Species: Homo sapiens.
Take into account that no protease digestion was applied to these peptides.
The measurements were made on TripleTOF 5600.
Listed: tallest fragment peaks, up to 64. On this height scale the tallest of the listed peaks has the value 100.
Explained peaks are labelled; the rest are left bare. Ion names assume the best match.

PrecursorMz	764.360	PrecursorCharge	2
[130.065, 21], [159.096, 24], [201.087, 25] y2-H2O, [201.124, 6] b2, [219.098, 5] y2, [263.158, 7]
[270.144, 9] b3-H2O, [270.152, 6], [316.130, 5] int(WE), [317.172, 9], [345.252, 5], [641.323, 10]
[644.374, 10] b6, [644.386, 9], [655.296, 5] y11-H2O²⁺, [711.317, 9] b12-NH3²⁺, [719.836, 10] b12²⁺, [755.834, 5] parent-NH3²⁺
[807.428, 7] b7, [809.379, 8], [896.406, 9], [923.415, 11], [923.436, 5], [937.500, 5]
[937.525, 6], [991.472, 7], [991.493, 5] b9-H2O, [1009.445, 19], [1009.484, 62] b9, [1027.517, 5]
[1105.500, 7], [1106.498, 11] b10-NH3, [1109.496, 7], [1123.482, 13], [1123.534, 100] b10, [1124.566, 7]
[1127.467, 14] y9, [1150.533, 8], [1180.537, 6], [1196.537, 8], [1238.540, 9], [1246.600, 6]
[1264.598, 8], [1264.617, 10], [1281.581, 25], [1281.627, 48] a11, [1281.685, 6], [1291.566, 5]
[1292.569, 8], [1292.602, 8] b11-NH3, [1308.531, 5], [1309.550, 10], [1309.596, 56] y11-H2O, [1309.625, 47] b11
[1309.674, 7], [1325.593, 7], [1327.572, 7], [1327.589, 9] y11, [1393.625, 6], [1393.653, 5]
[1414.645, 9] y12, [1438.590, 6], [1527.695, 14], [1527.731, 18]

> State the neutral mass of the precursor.
Neutral mass: 1526.705 Da; formula: (m/z − 1.00728) × 2.

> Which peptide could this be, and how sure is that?
LSSLSRYSDNWEA - 99%

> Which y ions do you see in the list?
y2, y9, y11 and y12.

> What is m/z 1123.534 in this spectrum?
m/z 1123.534: b10, the first 10 residues (LSSLSRYSDN), charge 1+.

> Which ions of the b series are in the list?
b2, b6, b7, b9, b10, b11 and b12.